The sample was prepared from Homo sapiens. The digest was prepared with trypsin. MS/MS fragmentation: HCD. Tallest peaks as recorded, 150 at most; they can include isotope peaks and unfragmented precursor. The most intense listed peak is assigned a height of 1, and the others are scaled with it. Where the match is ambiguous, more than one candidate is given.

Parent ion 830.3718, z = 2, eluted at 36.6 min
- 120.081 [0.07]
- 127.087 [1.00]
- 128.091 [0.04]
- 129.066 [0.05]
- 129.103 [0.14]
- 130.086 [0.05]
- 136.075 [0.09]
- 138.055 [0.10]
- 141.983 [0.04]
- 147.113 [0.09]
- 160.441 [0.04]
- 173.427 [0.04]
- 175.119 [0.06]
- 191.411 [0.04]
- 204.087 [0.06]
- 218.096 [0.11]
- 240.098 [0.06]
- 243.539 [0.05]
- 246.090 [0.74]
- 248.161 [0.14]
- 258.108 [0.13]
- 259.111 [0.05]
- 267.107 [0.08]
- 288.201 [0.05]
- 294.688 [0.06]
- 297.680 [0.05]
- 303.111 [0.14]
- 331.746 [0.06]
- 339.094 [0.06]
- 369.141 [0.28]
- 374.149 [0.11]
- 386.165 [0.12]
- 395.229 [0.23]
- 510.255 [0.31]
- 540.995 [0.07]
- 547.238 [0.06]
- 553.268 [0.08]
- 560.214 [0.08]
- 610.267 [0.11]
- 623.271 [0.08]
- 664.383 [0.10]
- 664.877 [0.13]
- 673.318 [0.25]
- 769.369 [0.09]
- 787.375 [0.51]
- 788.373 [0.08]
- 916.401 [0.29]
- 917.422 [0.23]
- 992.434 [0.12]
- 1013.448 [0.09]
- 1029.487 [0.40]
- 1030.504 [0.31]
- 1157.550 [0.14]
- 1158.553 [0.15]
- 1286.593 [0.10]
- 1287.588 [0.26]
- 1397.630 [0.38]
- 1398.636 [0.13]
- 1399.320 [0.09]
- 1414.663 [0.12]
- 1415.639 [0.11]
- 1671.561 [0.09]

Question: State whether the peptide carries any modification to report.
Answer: Yes, namely carbamylation on the N-terminus.

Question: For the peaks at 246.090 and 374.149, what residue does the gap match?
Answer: The gap equals 128.059 and corresponds to glutamine (Q), which has a residue mass of 128.059.

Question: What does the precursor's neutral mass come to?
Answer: It comes to 1658.729 Da, via (m/z − 1.00728) × 2.

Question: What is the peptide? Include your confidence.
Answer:
* [Carbamyl]-AMQEQLENYDFTK | 99%

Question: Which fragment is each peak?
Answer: 246.090 b2; 1029.487 y8; 1397.630 y11-NH3; 510.255 y4; 916.401 y7; 673.318 y5; 395.229 y3; 1158.553 y9 isotope; 248.161 y2; 129.103 y1-H2O; 1157.550 y9; 258.108 int QE; 1398.636 y11-NH3 isotope; 1414.663 y11; 386.165 int QEQ; 374.149 b3; 218.096 a2; 1286.593 y10; 147.113 y1; 136.075 Imm-Y; 120.081 Imm-F; 240.098 int QE-H2O; 259.111 int QE isotope; 130.086 y1-NH3

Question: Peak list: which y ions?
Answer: y1, y2, y3, y4, y5, y7, y8, y9, y10 and y11.

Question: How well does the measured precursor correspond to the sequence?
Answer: By calculation the m/z is 830.3696, which means an error of +2.7 ppm.

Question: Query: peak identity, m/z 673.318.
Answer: m/z 673.318 is due to y5, that is, the last 5 residues (YDFTK), charge 1+.